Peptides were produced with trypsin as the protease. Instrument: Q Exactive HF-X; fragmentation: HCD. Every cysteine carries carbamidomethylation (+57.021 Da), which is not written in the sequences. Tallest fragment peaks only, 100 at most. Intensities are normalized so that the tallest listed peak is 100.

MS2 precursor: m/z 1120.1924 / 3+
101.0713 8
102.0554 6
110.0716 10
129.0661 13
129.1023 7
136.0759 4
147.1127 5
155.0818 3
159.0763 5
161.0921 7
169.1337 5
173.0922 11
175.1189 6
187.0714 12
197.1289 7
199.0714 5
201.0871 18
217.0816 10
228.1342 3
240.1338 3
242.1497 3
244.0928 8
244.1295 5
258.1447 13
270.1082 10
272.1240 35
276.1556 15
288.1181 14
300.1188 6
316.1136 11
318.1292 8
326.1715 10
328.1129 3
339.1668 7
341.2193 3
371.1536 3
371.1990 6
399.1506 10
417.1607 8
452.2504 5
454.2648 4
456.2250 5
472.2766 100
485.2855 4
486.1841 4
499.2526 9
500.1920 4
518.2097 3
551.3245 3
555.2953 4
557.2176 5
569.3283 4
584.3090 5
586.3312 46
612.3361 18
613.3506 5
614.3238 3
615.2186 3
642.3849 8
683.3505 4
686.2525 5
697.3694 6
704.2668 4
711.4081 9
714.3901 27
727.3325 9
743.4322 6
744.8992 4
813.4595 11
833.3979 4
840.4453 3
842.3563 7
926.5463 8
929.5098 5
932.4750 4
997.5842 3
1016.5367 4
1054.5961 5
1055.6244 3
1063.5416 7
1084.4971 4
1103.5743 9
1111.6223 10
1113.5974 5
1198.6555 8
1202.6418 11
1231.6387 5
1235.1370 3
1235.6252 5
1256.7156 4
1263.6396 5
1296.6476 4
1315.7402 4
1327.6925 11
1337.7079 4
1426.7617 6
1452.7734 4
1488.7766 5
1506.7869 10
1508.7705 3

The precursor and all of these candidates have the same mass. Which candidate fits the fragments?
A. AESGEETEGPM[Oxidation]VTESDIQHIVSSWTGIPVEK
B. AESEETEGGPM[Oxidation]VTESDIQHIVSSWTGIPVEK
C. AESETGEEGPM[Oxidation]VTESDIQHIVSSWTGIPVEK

Candidate C. Looking at matched b and y ions, we get 17 for A, 17 for B and 19 for C.

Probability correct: 99%
Peak labels: 472.28: y4, 201.09: b2, 276.16: y2, 288.12: b3, 258.14: y2-H2O, 1202.64: y11, 316.11: internal GEE, 173.09: a2, 399.15: b4-H2O, 270.11: b3-H2O, 326.17: internal PVE, 110.07: immonium H, 1103.57: y10, 101.07: immonium Q, 318.13: internal SET, 417.16: b4, 642.38: y6, 129.10: y1-H2O, 1063.54: y19 2+, 300.12: internal SET-H2O, 102.06: immonium E, 743.43: y7, 1231.64: y23-CH4SO 2+, 1263.64: y23 2+, 929.51: y8, 557.22: b6-H2O, 686.25: b7-H2O, 147.11: y1, 1016.54: y9, 500.19: b5-H2O, 704.27: b7, 1315.74: y12, 1452.77: y13, 454.26: y4-H2O, 518.21: b5, 1235.14: y22 2+